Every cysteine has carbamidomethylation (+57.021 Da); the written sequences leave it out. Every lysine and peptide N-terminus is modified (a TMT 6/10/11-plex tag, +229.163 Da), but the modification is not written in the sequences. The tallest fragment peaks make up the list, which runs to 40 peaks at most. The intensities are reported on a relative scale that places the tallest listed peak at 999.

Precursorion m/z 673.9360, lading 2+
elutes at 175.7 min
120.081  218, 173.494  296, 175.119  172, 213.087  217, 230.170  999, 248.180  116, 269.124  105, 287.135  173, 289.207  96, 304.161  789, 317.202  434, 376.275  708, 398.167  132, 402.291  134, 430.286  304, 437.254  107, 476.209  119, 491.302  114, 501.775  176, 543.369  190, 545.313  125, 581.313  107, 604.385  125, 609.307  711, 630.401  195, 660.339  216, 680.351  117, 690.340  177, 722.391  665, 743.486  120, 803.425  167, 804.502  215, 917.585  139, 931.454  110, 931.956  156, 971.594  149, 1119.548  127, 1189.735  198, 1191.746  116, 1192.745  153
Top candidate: SIISLLDK [very high]
Mods: only the fixed ones
Elemental formula: C56[13C]8H113N11[15N]2O17
Theoretical neutral mass: 1345.8586 Da
Precursor error: -0.9 ppm
Backbone bonds with an ion: 7 of 7
Precursor neutral mass: 1345.857 Da
Residues whose order the peaks leave open: none
Matched peaks: 230.170 = cleaved tag, 376.275 = y1, 317.202 = b1, 430.286 = b2, 804.502 = y5, 630.401 = b4, 543.369 = b3, 971.594 = b7, 917.585 = y6, 402.291 = a2, 604.385 = y3, 743.486 = b5, 491.302 = y2, 289.207 = a1

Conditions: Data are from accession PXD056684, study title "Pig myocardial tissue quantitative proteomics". Taxon: Sus scrofa domesticus. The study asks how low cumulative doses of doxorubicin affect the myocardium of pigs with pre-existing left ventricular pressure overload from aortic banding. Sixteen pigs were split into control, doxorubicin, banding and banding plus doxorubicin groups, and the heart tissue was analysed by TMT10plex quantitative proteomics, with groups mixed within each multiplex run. Conditions of this sample: strain: Large White; material: myocardial tissue. For digestion, trypsin was used. Acquired on Orbitrap Fusion with HCD.